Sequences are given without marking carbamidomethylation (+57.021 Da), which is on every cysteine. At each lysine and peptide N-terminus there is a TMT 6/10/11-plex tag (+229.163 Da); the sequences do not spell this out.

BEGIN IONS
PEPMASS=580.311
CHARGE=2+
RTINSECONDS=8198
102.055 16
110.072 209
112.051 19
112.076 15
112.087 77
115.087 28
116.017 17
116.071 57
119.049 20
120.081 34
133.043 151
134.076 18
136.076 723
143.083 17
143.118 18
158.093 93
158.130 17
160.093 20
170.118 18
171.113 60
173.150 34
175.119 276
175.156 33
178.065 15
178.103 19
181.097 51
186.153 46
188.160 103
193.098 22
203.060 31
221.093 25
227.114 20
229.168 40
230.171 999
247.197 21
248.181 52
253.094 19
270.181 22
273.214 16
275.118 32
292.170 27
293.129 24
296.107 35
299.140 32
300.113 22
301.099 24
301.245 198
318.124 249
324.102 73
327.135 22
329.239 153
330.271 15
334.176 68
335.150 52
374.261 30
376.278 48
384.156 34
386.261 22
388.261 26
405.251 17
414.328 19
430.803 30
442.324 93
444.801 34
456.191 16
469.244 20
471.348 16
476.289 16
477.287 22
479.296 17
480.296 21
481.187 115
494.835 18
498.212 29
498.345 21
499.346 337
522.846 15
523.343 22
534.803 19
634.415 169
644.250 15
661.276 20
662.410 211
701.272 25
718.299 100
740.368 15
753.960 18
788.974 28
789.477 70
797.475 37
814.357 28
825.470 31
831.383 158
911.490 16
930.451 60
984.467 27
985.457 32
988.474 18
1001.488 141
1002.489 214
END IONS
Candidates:
  VLGYYCR | very high, 99%
Modifications: only the fixed ones
Bonds covered: 6 of 6
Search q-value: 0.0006
Taxon: Mus musculus
Residues whose order the peaks leave open: none
Annotated peaks: 112.09 immonium R-NH3, 133.04 immonium C(cam), 136.08 immonium Y, 143.12 LG-CO internal, 158.09 y(1)-NH3, 171.11 LG internal, 175.12 y(1), 193.10 GY-CO internal, 221.09 GY internal, 230.17 intact tag, 296.11 YC-CO internal, 299.14 YY-CO internal, 301.25 a(1), 318.12 y(2)-NH3, 324.10 YC internal, 327.14 YY internal, 329.24 b(1), 334.18 LGY internal, 335.15 y(2), 384.16 GYY internal, 414.33 a(2), 442.32 b(2), 471.35 a(3), 481.19 y(3)-NH3, 498.21 y(3), 499.35 b(3), 634.42 a(4), 644.25 y(4)-NH3, 661.28 y(4), 662.41 b(4), 701.27 y(5)-NH3, 718.30 y(5), 797.48 a(5), 814.36 y(6)-NH3, 825.47 b(5), 831.38 y(6)

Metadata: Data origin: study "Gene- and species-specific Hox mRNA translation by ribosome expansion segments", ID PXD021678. organism=Mus musculus. The study asks how a stem-loop in the 5' UTR of mouse Hoxa9 mRNA recruits ribosomes through rRNA expansion segment ES9S. RNA-protein complexes were pulled down with 4xS1m-aptamer fusion RNAs (Hoxa9 elements P3 and P4 in C3H/10T1/2 cell lysate; Hoxa9 IRES180 and an unrelated viral IRES in E11.5 embryo lysate) against an aptamer-only control, and quantified by TMT 6plex. Sample details: strain: C3H/10T1/2; material: cell lysate; extract: 4xS1m aptamer RNA pulldown, RNase A eluate. Peptides were produced with trypsin as the protease. Instrument: LTQ Orbitrap Elite; fragmentation: HCD.